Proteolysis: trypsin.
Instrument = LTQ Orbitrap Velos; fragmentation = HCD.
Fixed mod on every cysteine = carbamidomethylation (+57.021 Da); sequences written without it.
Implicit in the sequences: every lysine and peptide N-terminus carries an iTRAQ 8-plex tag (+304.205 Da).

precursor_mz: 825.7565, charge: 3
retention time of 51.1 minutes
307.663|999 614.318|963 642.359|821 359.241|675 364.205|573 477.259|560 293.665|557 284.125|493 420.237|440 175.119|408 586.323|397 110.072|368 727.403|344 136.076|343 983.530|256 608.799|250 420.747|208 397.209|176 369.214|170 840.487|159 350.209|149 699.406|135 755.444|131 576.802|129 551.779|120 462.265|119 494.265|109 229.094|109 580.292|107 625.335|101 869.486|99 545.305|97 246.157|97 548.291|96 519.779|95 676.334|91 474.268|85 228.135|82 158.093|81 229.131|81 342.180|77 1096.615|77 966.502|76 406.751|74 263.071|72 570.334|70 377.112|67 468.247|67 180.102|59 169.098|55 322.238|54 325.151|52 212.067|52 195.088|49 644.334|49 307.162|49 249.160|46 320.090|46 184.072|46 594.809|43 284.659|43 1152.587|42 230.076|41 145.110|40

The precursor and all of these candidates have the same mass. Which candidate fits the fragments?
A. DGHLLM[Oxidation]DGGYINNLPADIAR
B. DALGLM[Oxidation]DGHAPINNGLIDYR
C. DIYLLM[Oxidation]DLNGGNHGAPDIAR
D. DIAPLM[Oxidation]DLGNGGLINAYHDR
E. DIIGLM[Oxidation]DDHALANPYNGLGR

Answer A: DGHLLM[Oxidation]DGGYINNLPADIAR. Matched b and y fragment ions: 22 for A, 2 for B, 7 for C, 2 for D and 2 for E.

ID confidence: 0.99
Peak assignments: 110.07 [immonium H]; 136.08 [immonium Y]; 158.09 [y1-17]; 169.10 [int. PA]; 175.12 [y1]; 195.09 [int. GH]; 228.14 [int. IN]; 229.09 [int. NN]; 229.13 [y2-17]; 230.08 [int. DGG]; 246.16 [y2]; 263.07 [int. M[Oxidation]D]; 284.13 [int. PAD]; 307.66 [b3^2+]; 320.09 [int. M[Oxidation]DG]; 342.18 [int. INN]; 359.24 [y3]; 364.21 [b4^2+]; 369.21 [y7-18^2+]; 377.11 [int. M[Oxidation]DGG]; 397.21 [int. LPAD]; 420.24 [b1]; 420.75 [b5^2+]; 468.25 [int. PADIA]; 474.27 [y4]; 477.26 [b2]; 494.27 [b6^2+]; 545.31 [y5]; 551.78 [b7^2+]; 580.29 [b8^2+]; 586.32 [a3]; 608.80 [b9^2+]; 614.32 [b3]; 625.34 [y6-17]; 642.36 [y6]; 699.41 [a4]; 727.40 [b4]; 755.44 [y7]; 840.49 [b5]; 869.49 [y8]; 966.50 [y9-17]; 983.53 [y9]; 1096.62 [y10]; 1152.59 [b9-64]